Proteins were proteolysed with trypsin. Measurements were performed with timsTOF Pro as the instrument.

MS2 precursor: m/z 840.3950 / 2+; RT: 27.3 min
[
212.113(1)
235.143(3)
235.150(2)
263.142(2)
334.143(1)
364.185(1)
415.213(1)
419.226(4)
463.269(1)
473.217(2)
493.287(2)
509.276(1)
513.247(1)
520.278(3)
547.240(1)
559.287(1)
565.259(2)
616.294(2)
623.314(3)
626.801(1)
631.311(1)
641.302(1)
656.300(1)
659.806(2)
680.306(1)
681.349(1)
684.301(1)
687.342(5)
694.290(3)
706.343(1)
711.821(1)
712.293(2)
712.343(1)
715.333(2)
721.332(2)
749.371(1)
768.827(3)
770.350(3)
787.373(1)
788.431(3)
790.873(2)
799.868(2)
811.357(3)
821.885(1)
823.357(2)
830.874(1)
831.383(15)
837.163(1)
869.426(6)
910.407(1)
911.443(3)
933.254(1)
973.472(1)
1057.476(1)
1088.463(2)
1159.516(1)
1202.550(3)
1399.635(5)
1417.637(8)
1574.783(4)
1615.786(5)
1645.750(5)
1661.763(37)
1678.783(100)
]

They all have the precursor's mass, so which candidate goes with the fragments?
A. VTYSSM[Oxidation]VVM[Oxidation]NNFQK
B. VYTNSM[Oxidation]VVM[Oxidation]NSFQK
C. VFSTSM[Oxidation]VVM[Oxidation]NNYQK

B
For the b and y ions, the match counts are 2 for A, 13 for B and 1 for C.

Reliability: 99%
Labelled peaks:
  509.276 y4
  623.314 y5
  770.350 y6
  869.426 y7
  1202.550 y10
  1417.637 y12
  790.873 y13++
  263.142 b2
  364.185 b3
  565.259 b5
  712.293 b6
  811.357 b7
  1057.476 b9
  1399.635 y12-H2O
  694.290 b6-H2O
  235.143 a2
  684.301 a6
  831.383 precursor-H2O++
  334.143 int(SM[Oxidation]V)